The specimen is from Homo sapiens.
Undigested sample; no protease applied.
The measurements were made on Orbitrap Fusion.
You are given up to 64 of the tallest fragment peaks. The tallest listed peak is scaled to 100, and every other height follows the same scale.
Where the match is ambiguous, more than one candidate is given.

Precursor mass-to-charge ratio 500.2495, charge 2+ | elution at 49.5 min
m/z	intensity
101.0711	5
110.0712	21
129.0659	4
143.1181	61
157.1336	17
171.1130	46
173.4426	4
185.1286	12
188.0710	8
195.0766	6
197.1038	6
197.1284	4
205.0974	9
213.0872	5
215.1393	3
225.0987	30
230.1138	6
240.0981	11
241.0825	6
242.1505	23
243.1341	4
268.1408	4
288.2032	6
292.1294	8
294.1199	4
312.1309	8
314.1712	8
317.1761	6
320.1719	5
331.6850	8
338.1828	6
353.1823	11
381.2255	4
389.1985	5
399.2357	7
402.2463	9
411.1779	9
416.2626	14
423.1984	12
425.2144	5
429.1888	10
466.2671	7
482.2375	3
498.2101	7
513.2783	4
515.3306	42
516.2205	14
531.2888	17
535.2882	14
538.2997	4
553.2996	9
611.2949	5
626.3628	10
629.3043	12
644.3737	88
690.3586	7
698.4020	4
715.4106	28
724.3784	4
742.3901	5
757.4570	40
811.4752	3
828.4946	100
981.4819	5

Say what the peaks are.
y1 +W 205.0974; y2 +S 292.1294; y3 +H 429.1888; y4 +S 516.2205; y5 +L 629.3043; y6 +L 742.3901; y3-H2O 411.1779; y4-H2O 498.2101; y5-H2O 611.2949; y6-H2O 724.3784; b2-H2O 240.0981; b2-NH3 241.0825; b3-H2O 353.1823; b4-H2O 466.2671; b5-H2O 553.2996; b6-H2O 690.3586; b7-H2O^2 389.1985; a1 101.0711; a2 230.1138; imm. H 110.0712

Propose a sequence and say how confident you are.
QELLSHSW (confidence 0.99)
Looks chimeric with: AVALEVQRL (2+), giving b2 171.1130; b3 242.1505; y2 288.2032; y3 416.2626; y4 515.3306; y5 644.3737; y6 757.4570; y7 828.4946